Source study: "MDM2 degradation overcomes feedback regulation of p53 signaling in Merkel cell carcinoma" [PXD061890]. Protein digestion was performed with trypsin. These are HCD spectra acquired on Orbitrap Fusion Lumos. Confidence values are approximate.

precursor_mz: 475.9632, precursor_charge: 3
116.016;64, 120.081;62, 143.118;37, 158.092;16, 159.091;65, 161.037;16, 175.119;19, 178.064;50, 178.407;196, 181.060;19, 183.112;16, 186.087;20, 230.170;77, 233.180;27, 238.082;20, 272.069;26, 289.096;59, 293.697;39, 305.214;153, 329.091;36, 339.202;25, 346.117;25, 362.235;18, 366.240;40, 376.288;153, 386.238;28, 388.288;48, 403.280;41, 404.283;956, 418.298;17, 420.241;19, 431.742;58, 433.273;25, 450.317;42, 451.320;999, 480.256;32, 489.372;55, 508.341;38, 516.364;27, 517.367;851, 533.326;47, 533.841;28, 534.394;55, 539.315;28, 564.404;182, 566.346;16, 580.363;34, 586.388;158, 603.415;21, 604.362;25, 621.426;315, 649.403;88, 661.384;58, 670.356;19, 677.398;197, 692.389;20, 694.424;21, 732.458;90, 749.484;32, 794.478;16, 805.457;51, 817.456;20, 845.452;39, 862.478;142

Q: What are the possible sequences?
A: [+304.2071]-VLC[+57.0215]QGLK[+304.2071]
Posterior probability: 0.99

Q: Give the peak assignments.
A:
* 158.09 = internal-QG-CO
* 186.09 = internal-QG
* 289.10 = internal-C[+57.0215]Q
* 305.21 = cleaved tag
* 346.12 = internal-C[+57.0215]QG
* 376.29 = a1+
* 404.28 = b1+
* 451.32 = y1+
* 489.37 = a2+
* 517.37 = b2+
* 564.40 = y2+
* 603.42 = y3-H2O+
* 621.43 = y3+
* 649.40 = a3+
* 677.40 = b3+
* 732.46 = y4-NH3+
* 749.48 = y4+
* 805.46 = b4+
* 845.45 = b5-NH3+
* 862.48 = b5+